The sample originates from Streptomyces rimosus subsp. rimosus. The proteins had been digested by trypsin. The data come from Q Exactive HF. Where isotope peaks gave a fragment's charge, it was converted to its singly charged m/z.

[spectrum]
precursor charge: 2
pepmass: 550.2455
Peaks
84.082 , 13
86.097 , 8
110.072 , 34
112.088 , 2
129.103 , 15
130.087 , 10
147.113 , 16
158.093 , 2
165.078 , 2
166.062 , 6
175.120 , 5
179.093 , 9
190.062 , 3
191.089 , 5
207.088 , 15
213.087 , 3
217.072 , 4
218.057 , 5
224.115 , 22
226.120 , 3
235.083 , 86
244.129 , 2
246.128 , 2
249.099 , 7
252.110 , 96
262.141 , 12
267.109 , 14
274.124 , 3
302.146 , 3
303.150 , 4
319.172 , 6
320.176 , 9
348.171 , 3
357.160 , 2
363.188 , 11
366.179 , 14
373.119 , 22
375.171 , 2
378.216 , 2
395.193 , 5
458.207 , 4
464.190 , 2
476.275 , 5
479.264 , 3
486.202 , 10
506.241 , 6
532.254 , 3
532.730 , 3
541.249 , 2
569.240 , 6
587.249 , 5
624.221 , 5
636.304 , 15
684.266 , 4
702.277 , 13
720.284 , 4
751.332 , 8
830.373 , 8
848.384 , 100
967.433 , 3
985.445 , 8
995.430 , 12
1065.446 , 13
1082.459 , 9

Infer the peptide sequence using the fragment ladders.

For the precursor at m/z 550.2455 in charge state 2+, the neutral mass is 1098.476 Da.

y series, read from the C-terminus, starting from water plus a proton (19.018):
y1 147.113: +128.095 = K
y2 262.141: +115.028 = D
y3 363.188: +101.047 = T
y4 476.275: +113.087 = L/I
y5 636.304: +160.029 = C(+57.02)
y6 751.332: +115.028 = D
y7 848.384: +97.052 = P
y8 985.445: +137.061 = H
MH+ exceeds the last y ion by 114.04, corresponding to N

b fragments, read from the N-terminus, starting with one proton (1.007):
b2 252.110: +251.103 = a gap, perhaps H + N
b4 464.190: +212.080 = a gap, perhaps D + P
b5 624.221: +160.031 = C(+57.02)

NHPDC(cam)LTDK, calculated mass 1098.476 Da, is the peptide that was matched. These steps cannot tell L from I.

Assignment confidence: 99%
Fragment assignments:
  147.113 y1
  262.141 y2
  363.188 y3
  476.275 y4
  636.304 y5
  751.332 y6
  848.384 y7
  985.445 y8
  252.110 b2
  464.190 b4
  624.221 b5
  129.103 y1-H2O
  130.087 y1-NH3
  244.129 y2-H2O
  830.373 y7-H2O
  967.433 y8-H2O
  235.083 b2-NH3
  720.284 b6-NH3
  224.115 a2
  213.087 int PD
  246.128 int C(cam)L-CO
  274.124 int C(cam)L
  357.160 int C(cam)LT-H2O
  373.119 int PDC(cam)
  375.171 int C(cam)LT
  486.202 int PDC(cam)L
  587.249 int PDC(cam)LT
  702.277 int PDC(cam)LTD
  84.082 imm. K-NH3
  86.097 imm. L/I
  110.072 imm. H